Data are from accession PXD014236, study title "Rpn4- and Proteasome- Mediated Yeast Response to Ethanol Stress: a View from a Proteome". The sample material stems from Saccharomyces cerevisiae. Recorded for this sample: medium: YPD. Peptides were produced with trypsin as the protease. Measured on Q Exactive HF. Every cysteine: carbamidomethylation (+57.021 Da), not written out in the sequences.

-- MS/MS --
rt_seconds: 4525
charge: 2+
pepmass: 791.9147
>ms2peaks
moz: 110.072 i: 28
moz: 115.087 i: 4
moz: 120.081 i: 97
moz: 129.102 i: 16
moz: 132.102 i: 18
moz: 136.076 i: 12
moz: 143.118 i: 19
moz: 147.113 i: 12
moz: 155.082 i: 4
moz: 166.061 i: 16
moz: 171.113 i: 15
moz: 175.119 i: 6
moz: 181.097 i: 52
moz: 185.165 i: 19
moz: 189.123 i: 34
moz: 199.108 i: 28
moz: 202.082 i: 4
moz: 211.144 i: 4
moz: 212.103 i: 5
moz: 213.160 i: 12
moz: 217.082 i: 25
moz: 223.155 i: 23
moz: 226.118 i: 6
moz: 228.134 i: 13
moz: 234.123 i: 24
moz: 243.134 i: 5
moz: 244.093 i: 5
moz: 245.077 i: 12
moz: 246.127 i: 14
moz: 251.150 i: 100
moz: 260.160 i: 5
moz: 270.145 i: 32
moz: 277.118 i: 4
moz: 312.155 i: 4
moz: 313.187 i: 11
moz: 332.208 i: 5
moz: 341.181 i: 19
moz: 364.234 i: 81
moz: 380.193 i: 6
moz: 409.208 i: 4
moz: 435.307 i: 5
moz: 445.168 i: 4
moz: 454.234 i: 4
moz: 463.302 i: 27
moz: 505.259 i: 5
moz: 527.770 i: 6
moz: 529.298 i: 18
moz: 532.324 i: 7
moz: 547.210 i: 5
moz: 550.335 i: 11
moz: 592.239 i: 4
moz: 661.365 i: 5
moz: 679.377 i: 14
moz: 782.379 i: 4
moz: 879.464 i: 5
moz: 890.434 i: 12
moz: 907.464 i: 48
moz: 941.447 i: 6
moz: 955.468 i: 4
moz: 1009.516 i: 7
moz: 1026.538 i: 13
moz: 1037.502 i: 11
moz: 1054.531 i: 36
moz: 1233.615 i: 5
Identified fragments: {"132.102": "y1 +L", "189.123": "y2 +G", "260.160": "y3 +A", "529.298": "y6 +PTA", "251.150": "b2 +LH", "364.234": "b3 +I", "463.302": "b4 +V", "550.335": "b5 +S", "679.377": "b6 +E", "907.464": "b8 +NN", "454.234": "b8++", "1054.531": "b9 +F", "527.770": "b9++", "171.113": "y2-H2O", "313.187": "y4-H2O", "532.324": "b5-H2O", "661.365": "b6-H2O", "890.434": "b8-NH3", "1037.502": "b9-NH3", "223.155": "a2", "435.307": "a4", "879.464": "a8", "1026.538": "a9", "181.097": "int. PT-H2O", "185.165": "int. IV-CO", "199.108": "int. PT", "213.160": "int. IV", "217.082": "int. SE", "244.093": "int. EN", "270.145": "int. PTA", "341.181": "int. PTAA", "445.168": "int. SENN", "110.072": "imm. H", "120.081": "imm. F"}
Putative peptide: LHIVSENNFPTAAGL
Certainty: firm, 99%
Could also be: none
Modified residues: none; Chemical formula: C71H111N19O22; Intensity explained: 78%; Bonds covered: 10 of 14; Organism: Saccharomyces cerevisiae; Precursor neutral mass: 1581.815 Da; Order not fixed by the main ion series: L1-H2, P10-A12